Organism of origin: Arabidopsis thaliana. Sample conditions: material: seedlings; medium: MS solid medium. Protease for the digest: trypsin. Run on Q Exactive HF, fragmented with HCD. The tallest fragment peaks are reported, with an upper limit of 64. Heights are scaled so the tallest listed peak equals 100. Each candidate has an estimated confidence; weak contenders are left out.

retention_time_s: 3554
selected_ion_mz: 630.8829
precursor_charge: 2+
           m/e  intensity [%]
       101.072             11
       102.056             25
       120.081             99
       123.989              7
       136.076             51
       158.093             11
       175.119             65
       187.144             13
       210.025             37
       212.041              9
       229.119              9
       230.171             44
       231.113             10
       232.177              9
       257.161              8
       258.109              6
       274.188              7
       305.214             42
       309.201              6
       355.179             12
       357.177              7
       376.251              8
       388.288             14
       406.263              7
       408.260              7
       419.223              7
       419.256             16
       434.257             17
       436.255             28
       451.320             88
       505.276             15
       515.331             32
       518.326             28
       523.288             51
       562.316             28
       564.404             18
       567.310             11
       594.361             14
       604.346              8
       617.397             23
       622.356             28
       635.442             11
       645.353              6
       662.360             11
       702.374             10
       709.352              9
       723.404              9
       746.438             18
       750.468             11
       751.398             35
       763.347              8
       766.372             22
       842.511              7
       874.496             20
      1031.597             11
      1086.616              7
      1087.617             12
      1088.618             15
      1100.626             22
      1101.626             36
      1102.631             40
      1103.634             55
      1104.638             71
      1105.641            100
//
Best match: (+304.21)-NVVEQLVR
Estimated confidence: 99%
Next best: nothing close
Monoisotopic mass: 1259.7522 Da | Mass error: -0.8 ppm | Cleavages seen: 7 of 7 | Neutral mass: 1259.751 Da | Stretches of unproven order: none
Matched peaks:
y(1) 175.119
y(2) 274.188
y(4) 515.331
y(7) 842.511
b(1) 419.256
b(2) 518.326
b(3) 617.397
b(4) 746.438
b(5) 874.496
y(1)-NH3 158.093
y(2)-NH3 257.161
imm(Q) 101.072
imm(E) 102.056
intact tag 305.214
Likely also present: (+304.21)-EQM(+15.99)GYTIDALK(+304.21), 3+, precursor 631.68. Ions: y(1) 451.320, b(2) 562.316, y(2) 564.404, y(3) 635.442, b(3) 709.352, y(4) 750.468, b(4) 766.372